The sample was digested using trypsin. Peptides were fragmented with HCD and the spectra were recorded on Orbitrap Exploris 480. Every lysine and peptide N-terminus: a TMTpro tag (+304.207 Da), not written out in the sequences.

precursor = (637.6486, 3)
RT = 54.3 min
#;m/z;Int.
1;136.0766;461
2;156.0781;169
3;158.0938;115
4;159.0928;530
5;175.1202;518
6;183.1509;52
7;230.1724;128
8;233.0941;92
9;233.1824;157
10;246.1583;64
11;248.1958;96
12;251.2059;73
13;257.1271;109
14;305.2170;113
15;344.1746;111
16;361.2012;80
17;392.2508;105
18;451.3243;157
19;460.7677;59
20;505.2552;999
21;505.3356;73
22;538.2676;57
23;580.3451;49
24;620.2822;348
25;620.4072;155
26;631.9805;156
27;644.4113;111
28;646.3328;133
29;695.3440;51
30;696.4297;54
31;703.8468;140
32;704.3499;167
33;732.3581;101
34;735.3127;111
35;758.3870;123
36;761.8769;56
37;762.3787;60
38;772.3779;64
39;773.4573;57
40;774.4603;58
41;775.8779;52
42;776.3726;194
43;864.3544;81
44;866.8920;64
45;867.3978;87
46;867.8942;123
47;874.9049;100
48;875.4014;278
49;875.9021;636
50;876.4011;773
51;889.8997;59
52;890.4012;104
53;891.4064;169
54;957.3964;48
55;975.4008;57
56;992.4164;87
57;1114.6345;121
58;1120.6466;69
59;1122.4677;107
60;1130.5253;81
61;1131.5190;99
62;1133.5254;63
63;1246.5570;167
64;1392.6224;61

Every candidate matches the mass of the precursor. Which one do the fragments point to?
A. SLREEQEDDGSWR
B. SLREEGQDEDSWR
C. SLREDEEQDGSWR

Answer A: SLREEQEDDGSWR.

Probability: 0.99
Ions assigned:
175.1202,y1+
361.2012,y2+
505.2552,y4+
620.2822,y5+
735.3127,y6+
864.3544,y7+
992.4164,y8+
392.2508,b1+
505.3356,b2+
646.3328,b8++
703.8468,b9++
732.3581,b10++
775.8779,b11++
158.0938,y1-NH3+
344.1746,y2-NH3+
644.4113,b3-NH3+
773.4573,b4-NH3+
631.9805,parent-NH3+++
159.0928,immonium W
305.2170,cleaved tag
704.3499,b9++ iso1